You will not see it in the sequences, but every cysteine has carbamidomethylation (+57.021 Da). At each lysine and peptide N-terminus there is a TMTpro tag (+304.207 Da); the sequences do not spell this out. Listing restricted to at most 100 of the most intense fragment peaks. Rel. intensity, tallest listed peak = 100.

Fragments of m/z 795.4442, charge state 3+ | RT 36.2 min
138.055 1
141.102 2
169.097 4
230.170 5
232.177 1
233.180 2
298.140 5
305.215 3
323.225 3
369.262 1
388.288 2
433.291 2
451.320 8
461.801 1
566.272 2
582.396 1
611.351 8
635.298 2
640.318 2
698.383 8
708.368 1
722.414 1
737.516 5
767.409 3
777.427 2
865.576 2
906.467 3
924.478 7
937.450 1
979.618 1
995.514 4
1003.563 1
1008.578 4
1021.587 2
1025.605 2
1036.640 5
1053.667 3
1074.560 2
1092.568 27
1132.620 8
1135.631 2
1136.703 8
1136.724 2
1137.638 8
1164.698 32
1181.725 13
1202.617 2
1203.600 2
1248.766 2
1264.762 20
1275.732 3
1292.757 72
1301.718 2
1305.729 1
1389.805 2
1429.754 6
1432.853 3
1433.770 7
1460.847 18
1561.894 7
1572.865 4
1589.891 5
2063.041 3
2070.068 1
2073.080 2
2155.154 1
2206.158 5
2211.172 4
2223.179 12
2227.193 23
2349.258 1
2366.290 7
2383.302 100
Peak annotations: 141.102 -> int. PA-CO; 169.097 -> int. PA; 298.140 -> int. PAE; 305.215 -> tag ion; 369.262 -> b(1)++; 433.291 -> b(3)++; 451.320 -> y(1)+; 461.801 -> b(4)++; 611.351 -> y(2)+; 698.383 -> y(3)+; 722.414 -> b(10)-NH3++; 737.516 -> b(1)+; 777.427 -> y(4)-H2O+; 865.576 -> b(3)+; 906.467 -> y(5)-H2O+; 924.478 -> y(5)+; 979.618 -> b(5)+; 995.514 -> y(6)+; 1036.640 -> b(6)+; 1074.560 -> y(7)-H2O+; 1092.568 -> y(7)+; 1136.703 -> a(7)+; 1164.698 -> b(7)+; 1202.617 -> y(8)-H2O+; 1203.600 -> y(8)-NH3+; 1264.762 -> a(8)+; 1275.732 -> b(8)-NH3+; 1292.757 -> b(8)+; 1389.805 -> b(9)+; 1432.853 -> a(10)+; 1460.847 -> b(10)+; 1561.894 -> a(11)+; 1572.865 -> b(11)-NH3+; 1589.891 -> b(11)+
Candidates: {"KGAGGGQQPAEPSCK": "almost certain"}
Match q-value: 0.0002
Measured neutral mass: 2383.311 Da
Residues the ladder does not order: G2-A3

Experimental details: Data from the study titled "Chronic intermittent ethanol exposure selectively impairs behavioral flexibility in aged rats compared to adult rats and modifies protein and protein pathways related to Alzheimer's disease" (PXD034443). The sample was obtained from Rattus norvegicus. Experimental condition: material: hippocampus; time: young adult (8 weeks old at start); tmt mix: ethanol gavage and water gavage rats; fraction: 8. The digestion used trypsin. The instrument used was Q Exactive HF.